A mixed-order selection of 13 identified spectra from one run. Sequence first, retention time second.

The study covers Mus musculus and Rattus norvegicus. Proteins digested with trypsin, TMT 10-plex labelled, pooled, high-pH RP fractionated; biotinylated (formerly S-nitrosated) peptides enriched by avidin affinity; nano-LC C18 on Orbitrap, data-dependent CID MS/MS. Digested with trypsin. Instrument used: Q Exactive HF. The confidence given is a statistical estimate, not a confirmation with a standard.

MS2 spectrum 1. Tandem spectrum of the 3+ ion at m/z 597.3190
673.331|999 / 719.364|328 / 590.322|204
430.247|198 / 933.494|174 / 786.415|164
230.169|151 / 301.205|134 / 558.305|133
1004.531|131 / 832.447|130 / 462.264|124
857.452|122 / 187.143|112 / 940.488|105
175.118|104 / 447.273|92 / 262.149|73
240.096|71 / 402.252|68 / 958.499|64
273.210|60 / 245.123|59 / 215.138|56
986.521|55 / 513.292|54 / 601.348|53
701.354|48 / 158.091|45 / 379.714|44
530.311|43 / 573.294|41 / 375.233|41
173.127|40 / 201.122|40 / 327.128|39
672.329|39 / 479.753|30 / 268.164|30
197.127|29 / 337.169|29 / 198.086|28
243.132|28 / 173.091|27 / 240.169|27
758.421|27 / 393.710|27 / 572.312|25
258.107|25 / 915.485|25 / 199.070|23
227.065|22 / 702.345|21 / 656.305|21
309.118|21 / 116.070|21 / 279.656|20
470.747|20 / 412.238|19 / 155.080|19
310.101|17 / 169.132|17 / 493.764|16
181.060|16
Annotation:
155.08  internal-AT-H2O
158.09  y(1)-NH3
173.09  internal-AT
173.13  internal-SI-CO
175.12  y(1)
187.14  internal-TL-CO
197.13  internal-TL-H2O
201.12  internal-SI
215.14  internal-TL
230.17  whole tag
240.10  internal-EQ-H2O
243.13  internal-LE
245.12  y(2)-NH3
258.11  internal-EQ
262.15  y(2)
273.21  a(1)
301.21  b(1)
375.23  y(3)
402.25  a(2)
412.24  b(2)-H2O
430.25  b(2)
462.26  y(4)
493.76  y(9)-H2O²⁺
530.31  a(3)
558.31  b(3)
572.31  y(5)-H2O
573.29  y(5)-NH3
590.32  y(5)
656.31  b(4)-NH3
673.33  b(4)
701.35  y(6)-H2O
719.36  y(6)
758.42  a(5)
786.42  b(5)
832.45  y(7)
857.45  b(6)
915.49  y(8)-H2O
933.49  y(8)
940.49  b(7)-H2O
958.50  b(7)
986.52  y(9)-H2O
1004.53  y(9)
Sequence: [TMT6plex]-AEQDIATLEQSISR, 99%
tR = 165.6 min

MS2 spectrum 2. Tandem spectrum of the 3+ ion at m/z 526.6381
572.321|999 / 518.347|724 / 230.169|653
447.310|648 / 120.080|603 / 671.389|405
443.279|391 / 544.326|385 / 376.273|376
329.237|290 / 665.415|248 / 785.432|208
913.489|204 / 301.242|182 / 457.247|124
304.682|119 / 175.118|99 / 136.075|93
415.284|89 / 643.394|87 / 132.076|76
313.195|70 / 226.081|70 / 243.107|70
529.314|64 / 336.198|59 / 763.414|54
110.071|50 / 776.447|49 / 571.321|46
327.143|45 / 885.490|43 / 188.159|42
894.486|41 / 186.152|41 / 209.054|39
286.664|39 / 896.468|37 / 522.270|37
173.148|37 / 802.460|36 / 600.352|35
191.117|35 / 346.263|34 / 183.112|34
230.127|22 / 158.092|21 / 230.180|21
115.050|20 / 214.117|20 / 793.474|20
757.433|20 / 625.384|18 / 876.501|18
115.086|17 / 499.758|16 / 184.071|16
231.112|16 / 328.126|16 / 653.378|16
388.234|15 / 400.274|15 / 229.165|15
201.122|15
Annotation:
120.08  immonium F
214.12  internal-VN
230.17  whole tag
243.11  internal-NQ
301.24  a(1)
329.24  b(1)
336.20  y(7)³⁺
376.27  y(1)
415.28  a(2)
443.28  b(2)
447.31  y(2)
518.35  y(3)
544.33  a(3)
572.32  b(3)
643.39  a(4)
653.38  b(4)-H2O
665.42  y(4)
671.39  b(4)
757.43  a(5)
776.45  y(5)-NH3
785.43  b(5)
793.47  y(5)
885.49  a(6)
896.47  b(6)-NH3
913.49  b(6)
Sequence: [TMT6plex]-VNEVNQFAAK[TMT6plex], 99%
tR = 123.3 min

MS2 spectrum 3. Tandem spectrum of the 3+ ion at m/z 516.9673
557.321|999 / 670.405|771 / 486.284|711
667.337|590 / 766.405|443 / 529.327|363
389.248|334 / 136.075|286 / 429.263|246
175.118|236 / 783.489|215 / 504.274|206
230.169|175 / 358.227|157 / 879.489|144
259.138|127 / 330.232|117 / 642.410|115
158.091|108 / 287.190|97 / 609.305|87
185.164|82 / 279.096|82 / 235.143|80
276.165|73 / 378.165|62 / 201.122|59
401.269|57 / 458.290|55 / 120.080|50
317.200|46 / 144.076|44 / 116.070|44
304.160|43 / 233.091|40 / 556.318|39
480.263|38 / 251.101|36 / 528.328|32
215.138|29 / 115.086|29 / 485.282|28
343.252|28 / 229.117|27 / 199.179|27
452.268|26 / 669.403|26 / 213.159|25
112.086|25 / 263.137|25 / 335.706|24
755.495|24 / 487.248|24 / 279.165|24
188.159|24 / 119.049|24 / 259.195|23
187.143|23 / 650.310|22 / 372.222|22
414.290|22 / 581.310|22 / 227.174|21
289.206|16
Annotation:
112.09  immonium R-NH3
136.08  immonium Y
158.09  y(1)-NH3
175.12  y(1)
185.16  internal-LV-CO
187.14  internal-IT-CO
199.18  internal-LL-CO
201.12  internal-DI-CO
213.16  internal-LV
215.14  internal-IT
227.17  internal-LL
229.12  internal-DI
230.17  whole tag
235.14  internal-VY-CO
251.10  internal-YD-CO
259.14  y(2)-NH3
259.20  a(1)
263.14  internal-VY
276.17  y(2)
279.10  internal-YD
287.19  b(1)
330.23  a(2)
358.23  b(2)
372.22  y(3)-NH3
378.17  internal-VYD
389.25  y(3)
401.27  a(3)
429.26  b(3)
458.29  a(4)
486.28  b(4)
487.25  y(4)-NH3
504.27  y(4)
529.33  a(5)
557.32  b(5)
642.41  a(6)
650.31  y(5)-NH3
667.34  y(5)
670.41  b(6)
755.50  a(7)
766.41  y(6)
783.49  b(7)
879.49  y(7)
Sequence: [TMT6plex]-GAAGALLVYDITR, 99%
tR = 166.8 min

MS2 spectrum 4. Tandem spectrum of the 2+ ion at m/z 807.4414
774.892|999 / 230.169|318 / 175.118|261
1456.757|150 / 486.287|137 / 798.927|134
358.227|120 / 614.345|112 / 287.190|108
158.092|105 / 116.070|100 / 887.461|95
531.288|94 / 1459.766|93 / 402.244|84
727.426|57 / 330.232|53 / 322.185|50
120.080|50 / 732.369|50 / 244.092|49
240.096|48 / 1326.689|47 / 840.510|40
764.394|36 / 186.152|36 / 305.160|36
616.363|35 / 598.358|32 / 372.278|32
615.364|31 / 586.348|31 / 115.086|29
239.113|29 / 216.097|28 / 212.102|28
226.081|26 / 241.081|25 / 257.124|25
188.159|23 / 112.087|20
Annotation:
112.09  immonium R-NH3
158.09  y(1)-NH3
175.12  y(1)
230.17  whole tag
330.23  a(1)
358.23  b(1)
402.24  y(3)
486.29  b(2)
531.29  y(4)
586.35  a(3)
614.35  b(3)
727.43  b(4)
798.93  parent-NH3²⁺
840.51  b(5)
887.46  y(7)
1326.69  b(9)
Sequence: [TMT6plex]-QQQLLNEENLR, 99%
tR = 109.2 min

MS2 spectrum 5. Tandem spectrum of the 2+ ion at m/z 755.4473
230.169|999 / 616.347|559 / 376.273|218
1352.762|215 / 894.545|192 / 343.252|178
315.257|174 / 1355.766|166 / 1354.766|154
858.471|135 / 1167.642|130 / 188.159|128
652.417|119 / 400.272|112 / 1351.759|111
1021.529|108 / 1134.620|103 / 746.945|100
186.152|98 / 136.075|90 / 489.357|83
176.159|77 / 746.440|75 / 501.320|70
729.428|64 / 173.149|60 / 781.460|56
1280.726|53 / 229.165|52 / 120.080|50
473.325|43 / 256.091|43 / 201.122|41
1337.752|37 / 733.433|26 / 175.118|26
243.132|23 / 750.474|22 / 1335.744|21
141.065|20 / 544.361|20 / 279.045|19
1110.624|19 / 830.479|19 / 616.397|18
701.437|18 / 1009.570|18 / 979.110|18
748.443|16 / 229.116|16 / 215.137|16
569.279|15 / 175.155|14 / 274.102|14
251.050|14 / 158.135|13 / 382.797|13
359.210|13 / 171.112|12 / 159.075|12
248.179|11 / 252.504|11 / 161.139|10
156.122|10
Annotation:
136.08  immonium Y
141.07  internal-GT-H2O
159.08  internal-GT
201.12  internal-DL-CO
215.14  internal-LE-CO
229.12  internal-DL
230.17  whole tag
243.13  internal-LE
256.09  internal-GTD-H2O
274.10  internal-GTD
315.26  a(1)
343.25  b(1)
376.27  y(1)
400.27  b(2)
473.33  a(3)
489.36  y(2)
501.32  b(3)
616.35  b(4)
652.42  y(3)
701.44  a(5)
729.43  b(5)
746.44  parent-H2O²⁺
746.95  parent-H2O²⁺ iso1
781.46  y(4)
830.48  a(6)
858.47  b(6)
894.55  y(5)
1009.57  y(6)
1021.53  b(7)
1110.62  y(7)
1134.62  b(8)
1167.64  y(8)
Sequence: [TMT6plex]-LGTDLEYLK[TMT6plex], 99%
tR = 165.3 min

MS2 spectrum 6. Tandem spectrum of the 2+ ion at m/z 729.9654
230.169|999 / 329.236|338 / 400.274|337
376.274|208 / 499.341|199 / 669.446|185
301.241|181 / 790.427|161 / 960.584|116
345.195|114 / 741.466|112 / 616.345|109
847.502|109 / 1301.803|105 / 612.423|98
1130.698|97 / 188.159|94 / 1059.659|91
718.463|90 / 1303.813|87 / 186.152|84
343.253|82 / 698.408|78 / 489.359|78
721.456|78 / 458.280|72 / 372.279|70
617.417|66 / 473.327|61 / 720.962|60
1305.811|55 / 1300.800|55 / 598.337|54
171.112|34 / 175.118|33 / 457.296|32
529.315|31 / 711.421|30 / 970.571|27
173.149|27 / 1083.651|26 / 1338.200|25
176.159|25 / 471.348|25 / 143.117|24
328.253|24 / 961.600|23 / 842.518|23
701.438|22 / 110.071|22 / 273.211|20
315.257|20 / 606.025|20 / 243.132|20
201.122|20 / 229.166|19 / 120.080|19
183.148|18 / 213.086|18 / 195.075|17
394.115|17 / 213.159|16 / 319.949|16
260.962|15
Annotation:
143.12  internal-AV-CO
171.11  internal-AV
213.16  internal-VL
230.17  whole tag
243.13  internal-LE
301.24  a(1)
329.24  b(1)
372.28  a(2)
376.27  y(1)
400.27  b(2)
471.35  a(3)
489.36  y(2)
499.34  b(3)
612.42  b(4)
617.42  y(3)
701.44  y(4)-NH3
718.46  y(4)
720.96  parent-H2O²⁺
721.46  parent-NH3²⁺
741.47  b(5)
842.52  b(6)
847.50  y(5)
960.58  y(6)
970.57  b(7)
1059.66  y(7)
1083.65  b(8)
1130.70  y(8)
Sequence: [TMT6plex]-VAVLETQLK[TMT6plex], 99%
tR = 150.8 min

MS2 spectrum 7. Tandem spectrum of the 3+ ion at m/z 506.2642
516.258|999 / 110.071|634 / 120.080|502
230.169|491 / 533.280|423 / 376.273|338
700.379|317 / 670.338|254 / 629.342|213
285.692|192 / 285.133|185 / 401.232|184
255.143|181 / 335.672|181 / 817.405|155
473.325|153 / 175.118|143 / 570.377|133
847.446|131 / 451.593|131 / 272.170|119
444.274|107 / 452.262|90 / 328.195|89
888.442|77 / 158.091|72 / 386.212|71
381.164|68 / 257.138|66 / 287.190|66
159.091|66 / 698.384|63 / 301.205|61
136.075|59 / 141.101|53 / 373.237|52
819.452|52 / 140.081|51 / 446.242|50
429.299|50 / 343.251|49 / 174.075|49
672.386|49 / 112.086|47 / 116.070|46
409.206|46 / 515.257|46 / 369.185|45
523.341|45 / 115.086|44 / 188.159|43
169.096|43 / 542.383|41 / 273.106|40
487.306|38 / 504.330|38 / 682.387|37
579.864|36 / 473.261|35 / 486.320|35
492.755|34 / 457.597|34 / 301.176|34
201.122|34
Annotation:
110.07  immonium H
112.09  immonium R-NH3
120.08  immonium F
158.09  y(1)-NH3
175.12  y(1)
230.17  whole tag
255.14  y(2)-NH3
257.14  internal-FH-CO
272.17  y(2)
285.13  internal-FH
287.19  b(1)
335.67  y(5)²⁺
369.19  y(3)-NH3
373.24  a(2)
386.21  y(3)
401.23  b(2)
409.21  y(6)²⁺
492.76  b(7)²⁺
516.26  b(3)
533.28  y(4)
629.34  b(4)
670.34  y(5)
672.39  a(5)
700.38  b(5)
817.41  y(6)
819.45  a(6)
847.45  b(6)
888.44  y(7)
Sequence: [TMT6plex]-GNDIAFHFNPR, 99%
tR = 113.9 min

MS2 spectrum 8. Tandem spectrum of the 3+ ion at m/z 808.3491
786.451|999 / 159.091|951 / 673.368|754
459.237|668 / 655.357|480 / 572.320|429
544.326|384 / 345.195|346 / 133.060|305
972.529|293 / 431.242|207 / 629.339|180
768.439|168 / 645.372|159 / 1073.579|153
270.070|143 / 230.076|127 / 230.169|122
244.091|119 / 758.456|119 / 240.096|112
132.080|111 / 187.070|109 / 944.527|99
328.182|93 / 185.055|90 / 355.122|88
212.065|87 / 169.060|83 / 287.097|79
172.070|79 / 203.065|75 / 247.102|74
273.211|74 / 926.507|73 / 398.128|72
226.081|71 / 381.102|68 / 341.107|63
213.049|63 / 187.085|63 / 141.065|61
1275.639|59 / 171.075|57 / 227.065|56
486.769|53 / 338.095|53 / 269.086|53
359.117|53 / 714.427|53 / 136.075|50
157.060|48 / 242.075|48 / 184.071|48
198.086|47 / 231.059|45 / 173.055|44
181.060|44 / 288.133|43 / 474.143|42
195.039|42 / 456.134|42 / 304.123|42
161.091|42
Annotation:
133.06  y(1)
159.09  immonium W
169.06  internal-GE-H2O
172.07  internal-GN
173.06  internal-DG
185.06  internal-SD-H2O
187.07  internal-GE
203.07  internal-SD
230.08  y(2)-NH3
230.17  whole tag
231.06  internal-DD
244.09  internal-DQ
247.10  y(2)
287.10  y(3)-NH3
288.13  internal-WT
304.12  y(3)
345.20  b(1)
359.12  internal-QDD
431.24  a(2)
459.24  b(2)
474.14  internal-QDDD
544.33  a(3)
572.32  b(3)
645.37  a(4)
655.36  b(4)-H2O
673.37  b(4)
758.46  a(5)
768.44  b(5)-H2O
786.45  b(5)
972.53  b(6)
1073.58  b(7)
1275.64  b(9)
Sequence: [TMT6plex]-DNLTLWTSDQQDDDGGEGNN, 99%
tR = 168.3 min

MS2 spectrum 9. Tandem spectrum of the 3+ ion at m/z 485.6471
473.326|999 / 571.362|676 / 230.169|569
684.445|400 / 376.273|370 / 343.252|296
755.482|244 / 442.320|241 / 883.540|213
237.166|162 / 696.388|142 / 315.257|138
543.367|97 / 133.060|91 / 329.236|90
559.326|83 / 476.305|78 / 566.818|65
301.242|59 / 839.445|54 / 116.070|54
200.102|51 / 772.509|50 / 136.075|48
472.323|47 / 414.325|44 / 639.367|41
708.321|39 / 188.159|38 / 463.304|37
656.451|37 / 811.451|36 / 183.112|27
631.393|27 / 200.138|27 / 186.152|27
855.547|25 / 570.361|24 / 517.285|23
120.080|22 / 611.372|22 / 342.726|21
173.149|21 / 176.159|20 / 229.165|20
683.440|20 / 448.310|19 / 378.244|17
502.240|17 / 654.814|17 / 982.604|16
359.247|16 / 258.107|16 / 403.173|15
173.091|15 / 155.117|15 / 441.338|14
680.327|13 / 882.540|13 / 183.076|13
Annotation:
200.10  internal-AQ
230.17  whole tag
237.17  y(2)²⁺
315.26  a(1)
343.25  b(1)
359.25  y(1)-NH3
376.27  y(1)
414.33  a(2)
442.32  b(2)
473.33  y(2)
543.37  a(3)
571.36  b(3)
656.45  a(4)
684.45  b(4)
755.48  b(5)
855.55  a(6)
883.54  b(6)
982.60  b(7)
Sequence: [TMT6plex]-LVEIAQVPK[TMT6plex], 99%
tR = 153.2 min

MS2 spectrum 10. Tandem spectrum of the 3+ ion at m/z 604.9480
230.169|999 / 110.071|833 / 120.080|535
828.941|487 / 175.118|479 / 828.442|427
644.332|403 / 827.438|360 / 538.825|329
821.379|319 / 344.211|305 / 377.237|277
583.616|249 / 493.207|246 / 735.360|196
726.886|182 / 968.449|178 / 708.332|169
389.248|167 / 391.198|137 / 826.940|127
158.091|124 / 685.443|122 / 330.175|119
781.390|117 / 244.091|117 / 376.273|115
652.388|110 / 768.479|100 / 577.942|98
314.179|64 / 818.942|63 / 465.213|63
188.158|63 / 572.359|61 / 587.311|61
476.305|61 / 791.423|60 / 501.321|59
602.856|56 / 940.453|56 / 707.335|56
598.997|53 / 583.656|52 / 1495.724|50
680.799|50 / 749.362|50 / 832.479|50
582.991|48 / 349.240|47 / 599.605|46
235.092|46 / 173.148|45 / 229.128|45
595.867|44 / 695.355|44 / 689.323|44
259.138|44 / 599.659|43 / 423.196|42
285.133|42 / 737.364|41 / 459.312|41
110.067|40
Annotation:
110.07  immonium H
120.08  immonium F
158.09  y(1)-NH3
175.12  y(1)
230.17  whole tag
259.14  y(2)-NH3
344.21  b(1)
389.25  y(3)
391.20  y(7)-CH4SO²⁺
423.20  y(7)²⁺
465.21  a(2)
493.21  b(2)
583.62  parent-CH4SO³⁺
587.31  y(5)-CH4SO
644.33  y(6)-CH4SO
689.32  b(4)-H2O
707.34  b(4)
708.33  y(6)
781.39  y(7)-CH4SO
821.38  b(5)
940.45  a(6)
968.45  b(6)
Sequence: [TMT6plex]-NC[Methylthio]LTNFHGM[Oxidation]DLTR, 99%
tR = 125.7 min

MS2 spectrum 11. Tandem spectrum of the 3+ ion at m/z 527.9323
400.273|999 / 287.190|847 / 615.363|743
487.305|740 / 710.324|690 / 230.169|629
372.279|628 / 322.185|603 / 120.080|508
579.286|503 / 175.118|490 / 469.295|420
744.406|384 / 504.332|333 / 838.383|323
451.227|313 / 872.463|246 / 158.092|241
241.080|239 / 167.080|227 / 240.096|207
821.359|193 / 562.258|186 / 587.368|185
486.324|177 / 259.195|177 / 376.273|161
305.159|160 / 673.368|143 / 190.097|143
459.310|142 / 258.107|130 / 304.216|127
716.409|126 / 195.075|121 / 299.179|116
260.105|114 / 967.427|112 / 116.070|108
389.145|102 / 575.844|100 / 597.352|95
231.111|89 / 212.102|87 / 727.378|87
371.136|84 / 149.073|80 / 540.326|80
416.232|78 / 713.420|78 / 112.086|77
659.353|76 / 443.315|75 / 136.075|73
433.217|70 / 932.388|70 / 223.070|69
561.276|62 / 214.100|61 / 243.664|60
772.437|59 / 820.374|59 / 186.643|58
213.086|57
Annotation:
112.09  immonium R-NH3
120.08  immonium F
158.09  y(1)-NH3
175.12  y(1)
230.17  whole tag
240.10  internal-QE-H2O
258.11  internal-QE
259.20  a(1)
260.11  internal-QM
287.19  b(1)
305.16  y(2)-NH3
322.19  y(2)
371.14  internal-EQM-H2O
372.28  a(2)
389.15  internal-EQM
400.27  b(2)
433.22  y(3)-H2O
451.23  y(3)
459.31  a(3)
469.30  b(3)-H2O
487.31  b(3)
561.28  y(4)-H2O
562.26  y(4)-NH3
579.29  y(4)
587.37  a(4)
597.35  b(4)-H2O
615.36  b(4)
710.32  y(5)
716.41  a(5)
727.38  b(5)-NH3
744.41  b(5)
820.37  y(6)-H2O
821.36  y(6)-NH3
838.38  y(6)
872.46  b(6)
967.43  y(7)
Sequence: [TMT6plex]-GISQEQMQEFR, 99%
tR = 115.9 min

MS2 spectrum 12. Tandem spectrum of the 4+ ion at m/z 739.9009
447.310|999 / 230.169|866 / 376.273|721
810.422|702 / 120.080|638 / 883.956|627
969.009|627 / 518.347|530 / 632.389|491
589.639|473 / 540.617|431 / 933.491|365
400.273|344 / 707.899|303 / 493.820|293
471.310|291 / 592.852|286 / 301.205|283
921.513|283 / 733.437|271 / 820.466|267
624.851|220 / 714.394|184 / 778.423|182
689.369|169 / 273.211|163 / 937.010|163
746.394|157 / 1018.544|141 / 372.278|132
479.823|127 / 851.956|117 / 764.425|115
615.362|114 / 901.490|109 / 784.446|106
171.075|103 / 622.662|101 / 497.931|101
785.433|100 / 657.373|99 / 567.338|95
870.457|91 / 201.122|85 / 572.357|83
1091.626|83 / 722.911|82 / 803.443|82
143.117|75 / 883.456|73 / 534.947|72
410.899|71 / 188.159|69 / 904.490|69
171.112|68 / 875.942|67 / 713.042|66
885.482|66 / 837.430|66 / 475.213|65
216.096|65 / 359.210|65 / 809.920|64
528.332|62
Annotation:
120.08  immonium F
143.12  internal-VA-CO
171.11  internal-VA
201.12  internal-VT
216.10  internal-TN
230.17  whole tag
273.21  a(1)
301.21  b(1)
372.28  a(2)
376.27  y(1)
400.27  b(2)
447.31  y(2)
471.31  b(3)
493.82  b(6)²⁺
518.35  y(3)
567.34  b(7)²⁺
572.36  b(4)
615.36  y(4)-NH3
624.85  b(8)²⁺
632.39  y(4)
689.37  b(9)²⁺
733.44  y(5)
746.39  b(10)²⁺
803.44  y(6)-NH3
810.42  b(11)²⁺
820.47  y(6)
883.96  b(12)²⁺
904.49  y(7)-NH3
921.51  y(7)
933.49  b(13)²⁺
969.01  b(14)²⁺
1018.54  b(15)²⁺
1091.63  y(9)
Sequence: [TMT6plex]-AVATGK[TMT6plex]M[Oxidation]DENQFVAVTSTNAAK[TMT6plex], 99%
tR = 128.0 min

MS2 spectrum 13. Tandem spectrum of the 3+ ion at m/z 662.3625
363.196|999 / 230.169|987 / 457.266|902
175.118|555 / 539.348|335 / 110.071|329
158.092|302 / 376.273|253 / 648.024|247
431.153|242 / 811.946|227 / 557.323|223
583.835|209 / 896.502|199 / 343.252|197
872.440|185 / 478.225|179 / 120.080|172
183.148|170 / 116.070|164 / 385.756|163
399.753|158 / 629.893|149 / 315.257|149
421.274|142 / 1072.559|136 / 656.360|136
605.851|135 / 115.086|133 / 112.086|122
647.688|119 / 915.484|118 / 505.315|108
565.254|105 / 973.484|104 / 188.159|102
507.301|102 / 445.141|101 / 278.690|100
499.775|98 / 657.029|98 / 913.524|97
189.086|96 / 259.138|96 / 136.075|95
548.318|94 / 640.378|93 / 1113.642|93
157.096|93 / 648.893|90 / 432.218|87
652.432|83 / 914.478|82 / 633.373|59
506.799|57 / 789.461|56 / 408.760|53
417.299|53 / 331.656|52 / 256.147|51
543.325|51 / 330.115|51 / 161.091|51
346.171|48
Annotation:
112.09  immonium R-NH3
158.09  y(1)-NH3
161.09  internal-ST-CO
175.12  y(1)
189.09  internal-ST
230.17  whole tag
259.14  y(2)-NH3
278.69  b(3)²⁺
315.26  a(1)
331.66  y(6)²⁺
343.25  b(1)
346.17  y(3)-NH3
363.20  y(3)
399.75  b(5)²⁺
457.27  b(6)²⁺
478.23  y(4)
506.80  b(7)²⁺
539.35  b(3)-NH3
548.32  b(8)-H2O²⁺
557.32  b(8)²⁺
565.25  y(5)
605.85  b(9)²⁺
652.43  b(4)-NH3
656.36  parent-H2O³⁺
811.95  b(13)²⁺
872.44  y(8)
896.50  b(6)-NH3
913.52  b(6)
973.48  y(9)
1072.56  y(10)
1113.64  b(8)
Sequence: [TMT6plex]-IGRIEDVTPIPSDSTR, 99%
tR = 133.8 min